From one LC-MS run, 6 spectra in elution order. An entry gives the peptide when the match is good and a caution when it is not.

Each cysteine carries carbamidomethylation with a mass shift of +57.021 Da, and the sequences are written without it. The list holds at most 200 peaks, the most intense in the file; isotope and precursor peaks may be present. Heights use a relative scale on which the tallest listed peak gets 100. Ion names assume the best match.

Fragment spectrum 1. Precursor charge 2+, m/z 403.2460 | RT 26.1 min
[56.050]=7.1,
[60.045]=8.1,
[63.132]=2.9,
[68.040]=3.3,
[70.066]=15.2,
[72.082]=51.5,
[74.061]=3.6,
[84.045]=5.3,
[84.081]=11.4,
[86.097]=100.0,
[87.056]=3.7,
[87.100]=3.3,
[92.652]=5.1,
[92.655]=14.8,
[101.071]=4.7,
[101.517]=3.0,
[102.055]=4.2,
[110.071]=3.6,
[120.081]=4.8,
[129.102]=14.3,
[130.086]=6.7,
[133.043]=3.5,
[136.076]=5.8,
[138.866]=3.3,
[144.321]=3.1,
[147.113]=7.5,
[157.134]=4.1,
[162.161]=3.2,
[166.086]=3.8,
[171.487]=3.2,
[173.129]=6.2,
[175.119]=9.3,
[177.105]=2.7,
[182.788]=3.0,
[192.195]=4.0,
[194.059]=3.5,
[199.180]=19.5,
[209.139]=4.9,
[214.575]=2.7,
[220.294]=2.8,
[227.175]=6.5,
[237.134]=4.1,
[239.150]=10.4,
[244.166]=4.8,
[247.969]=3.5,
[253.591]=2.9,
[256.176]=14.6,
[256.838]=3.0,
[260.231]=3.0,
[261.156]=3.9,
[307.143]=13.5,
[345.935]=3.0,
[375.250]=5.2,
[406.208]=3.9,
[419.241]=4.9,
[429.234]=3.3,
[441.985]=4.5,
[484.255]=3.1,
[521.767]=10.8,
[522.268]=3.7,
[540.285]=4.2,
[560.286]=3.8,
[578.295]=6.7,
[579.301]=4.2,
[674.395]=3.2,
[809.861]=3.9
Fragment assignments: no ion series assigned
Matches: no confident match

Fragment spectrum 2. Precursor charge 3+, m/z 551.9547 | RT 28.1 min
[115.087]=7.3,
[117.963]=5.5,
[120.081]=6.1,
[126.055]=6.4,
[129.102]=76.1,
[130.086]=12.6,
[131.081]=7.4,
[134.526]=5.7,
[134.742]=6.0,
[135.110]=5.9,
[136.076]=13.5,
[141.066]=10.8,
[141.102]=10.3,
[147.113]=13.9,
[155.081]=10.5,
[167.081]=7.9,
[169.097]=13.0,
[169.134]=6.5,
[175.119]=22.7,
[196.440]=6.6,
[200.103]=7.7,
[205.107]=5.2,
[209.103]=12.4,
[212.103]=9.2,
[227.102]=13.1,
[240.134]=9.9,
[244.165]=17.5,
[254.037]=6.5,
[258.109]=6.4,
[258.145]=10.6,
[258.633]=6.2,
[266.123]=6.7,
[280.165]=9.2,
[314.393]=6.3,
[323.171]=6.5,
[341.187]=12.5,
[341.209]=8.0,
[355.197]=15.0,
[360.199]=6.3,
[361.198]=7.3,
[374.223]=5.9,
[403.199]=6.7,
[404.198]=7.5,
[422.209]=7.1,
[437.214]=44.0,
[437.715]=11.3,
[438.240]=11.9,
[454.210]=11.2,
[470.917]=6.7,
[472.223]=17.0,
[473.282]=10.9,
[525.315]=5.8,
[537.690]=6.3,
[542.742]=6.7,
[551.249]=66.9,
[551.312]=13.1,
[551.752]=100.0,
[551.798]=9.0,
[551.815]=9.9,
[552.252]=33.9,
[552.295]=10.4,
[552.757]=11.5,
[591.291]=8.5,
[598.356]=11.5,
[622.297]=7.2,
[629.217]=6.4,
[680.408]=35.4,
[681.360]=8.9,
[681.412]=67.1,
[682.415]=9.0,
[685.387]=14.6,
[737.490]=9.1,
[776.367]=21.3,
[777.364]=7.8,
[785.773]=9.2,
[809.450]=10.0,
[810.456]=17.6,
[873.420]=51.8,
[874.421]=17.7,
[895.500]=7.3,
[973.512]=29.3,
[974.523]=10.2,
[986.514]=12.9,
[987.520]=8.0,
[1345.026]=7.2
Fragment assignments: no ion series assigned
Matches: unassigned

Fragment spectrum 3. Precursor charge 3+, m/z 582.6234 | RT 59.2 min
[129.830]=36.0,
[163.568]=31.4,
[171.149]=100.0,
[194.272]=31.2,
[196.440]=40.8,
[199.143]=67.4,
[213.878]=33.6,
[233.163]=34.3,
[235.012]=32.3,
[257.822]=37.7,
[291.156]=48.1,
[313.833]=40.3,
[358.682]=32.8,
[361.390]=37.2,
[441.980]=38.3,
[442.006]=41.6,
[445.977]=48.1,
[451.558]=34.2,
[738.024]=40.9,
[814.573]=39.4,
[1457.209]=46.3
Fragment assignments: no ion series assigned
Matches: not identified

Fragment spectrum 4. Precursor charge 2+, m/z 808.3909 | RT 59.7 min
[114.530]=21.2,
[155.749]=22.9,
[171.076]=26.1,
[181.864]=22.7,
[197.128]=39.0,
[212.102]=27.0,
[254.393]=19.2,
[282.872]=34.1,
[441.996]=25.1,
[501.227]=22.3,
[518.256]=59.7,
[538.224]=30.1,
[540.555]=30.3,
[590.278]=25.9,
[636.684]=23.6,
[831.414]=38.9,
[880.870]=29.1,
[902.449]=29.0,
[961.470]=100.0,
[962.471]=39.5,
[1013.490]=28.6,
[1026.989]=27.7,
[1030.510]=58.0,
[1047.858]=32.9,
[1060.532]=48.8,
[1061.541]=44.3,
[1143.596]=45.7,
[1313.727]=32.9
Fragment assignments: no ion series assigned
Matches: unidentified

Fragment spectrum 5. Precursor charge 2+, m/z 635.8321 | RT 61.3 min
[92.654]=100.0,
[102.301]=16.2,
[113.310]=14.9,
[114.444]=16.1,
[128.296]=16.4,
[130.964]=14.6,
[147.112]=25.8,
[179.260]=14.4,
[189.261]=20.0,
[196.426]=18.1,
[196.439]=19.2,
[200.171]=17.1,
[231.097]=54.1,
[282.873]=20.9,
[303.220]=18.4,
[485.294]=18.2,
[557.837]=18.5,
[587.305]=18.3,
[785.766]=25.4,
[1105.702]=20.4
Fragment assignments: no ion series assigned
Matches: unknown

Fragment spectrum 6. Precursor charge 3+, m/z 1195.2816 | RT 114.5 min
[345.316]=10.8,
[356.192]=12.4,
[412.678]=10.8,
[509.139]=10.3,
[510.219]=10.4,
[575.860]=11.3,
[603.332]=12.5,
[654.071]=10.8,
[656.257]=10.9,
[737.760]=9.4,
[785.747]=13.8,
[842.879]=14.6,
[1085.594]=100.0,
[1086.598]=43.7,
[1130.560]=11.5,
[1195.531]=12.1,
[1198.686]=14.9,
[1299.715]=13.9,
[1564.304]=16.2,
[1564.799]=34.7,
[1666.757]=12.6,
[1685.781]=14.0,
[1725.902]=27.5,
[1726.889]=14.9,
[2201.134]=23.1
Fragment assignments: no ion series assigned
Matches: unidentified

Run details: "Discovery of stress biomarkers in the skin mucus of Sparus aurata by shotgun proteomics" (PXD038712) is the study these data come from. This sample is of Sparus aurata origin. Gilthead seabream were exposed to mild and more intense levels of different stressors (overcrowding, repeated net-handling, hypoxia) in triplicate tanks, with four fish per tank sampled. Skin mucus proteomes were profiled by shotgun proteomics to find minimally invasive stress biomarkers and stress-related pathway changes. The sample: material: skin mucus; treatment: hypoxia. The proteins underwent trypsin digestion. The peptides were measured on Q Exactive.